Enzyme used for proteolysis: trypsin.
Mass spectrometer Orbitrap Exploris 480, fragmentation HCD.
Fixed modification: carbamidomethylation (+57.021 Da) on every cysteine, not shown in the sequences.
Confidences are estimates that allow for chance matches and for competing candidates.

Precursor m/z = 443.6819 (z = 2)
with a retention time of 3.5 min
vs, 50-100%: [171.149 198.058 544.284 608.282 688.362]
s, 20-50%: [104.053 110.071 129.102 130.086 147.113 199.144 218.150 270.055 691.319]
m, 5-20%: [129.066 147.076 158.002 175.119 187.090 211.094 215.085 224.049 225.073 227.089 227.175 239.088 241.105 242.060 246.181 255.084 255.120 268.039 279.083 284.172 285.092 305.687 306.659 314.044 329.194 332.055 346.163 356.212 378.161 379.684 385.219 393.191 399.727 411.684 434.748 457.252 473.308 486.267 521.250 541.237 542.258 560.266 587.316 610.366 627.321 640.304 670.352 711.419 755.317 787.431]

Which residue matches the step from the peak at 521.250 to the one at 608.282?
The residue mass of serine (S) is 87.032, which matches the gap of 87.032.

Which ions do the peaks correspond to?
104.053 (imm M); 175.119 (y1); 215.085 (b2-CH4SO); 279.083 (b2); 329.194 (y3-CH4SO); 346.163 (y6-CH4SO(2+)); 378.161 (y6(2+)); 393.191 (y3); 411.684 (prec-CH4SO(2+)); 457.252 (y4-CH4SO); 521.250 (y4); 544.284 (y5-CH4SO); 608.282 (y5); 691.319 (y6-CH4SO); 755.317 (y6)

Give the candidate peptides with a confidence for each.
MM(+15.99)SQAM(+15.99)R - 98%

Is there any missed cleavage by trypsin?
Count: 0.